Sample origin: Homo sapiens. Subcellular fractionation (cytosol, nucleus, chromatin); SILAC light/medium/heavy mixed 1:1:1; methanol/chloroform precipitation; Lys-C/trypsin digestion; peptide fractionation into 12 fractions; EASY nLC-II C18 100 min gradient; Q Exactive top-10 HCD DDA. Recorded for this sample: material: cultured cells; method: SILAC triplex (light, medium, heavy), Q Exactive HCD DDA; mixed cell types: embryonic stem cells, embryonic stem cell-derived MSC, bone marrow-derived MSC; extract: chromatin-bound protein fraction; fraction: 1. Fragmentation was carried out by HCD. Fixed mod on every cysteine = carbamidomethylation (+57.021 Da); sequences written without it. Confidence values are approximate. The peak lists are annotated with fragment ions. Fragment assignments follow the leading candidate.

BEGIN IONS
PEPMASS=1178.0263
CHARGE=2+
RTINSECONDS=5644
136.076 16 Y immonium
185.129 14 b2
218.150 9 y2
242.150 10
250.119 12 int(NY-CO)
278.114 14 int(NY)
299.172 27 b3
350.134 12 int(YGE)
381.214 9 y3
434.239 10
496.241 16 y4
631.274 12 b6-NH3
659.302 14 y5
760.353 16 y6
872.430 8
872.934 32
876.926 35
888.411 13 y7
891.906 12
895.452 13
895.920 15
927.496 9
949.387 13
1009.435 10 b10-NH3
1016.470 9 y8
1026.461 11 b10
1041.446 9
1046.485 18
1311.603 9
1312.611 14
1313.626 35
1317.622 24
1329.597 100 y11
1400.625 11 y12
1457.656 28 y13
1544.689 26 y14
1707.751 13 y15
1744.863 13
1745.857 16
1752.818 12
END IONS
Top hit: LANYGEYSGAPSEQQTYDYAK (almost certain, 99%)
Elemental formula: C104H147N25O38
Theoretical neutral mass: 2354.0339 Da
Error: +1.8 ppm
Bond coverage: 14 of 20
Species: Homo sapiens
Residues whose order the peaks leave open: L1-A2, Y4-E6, P11-E13, A20-K21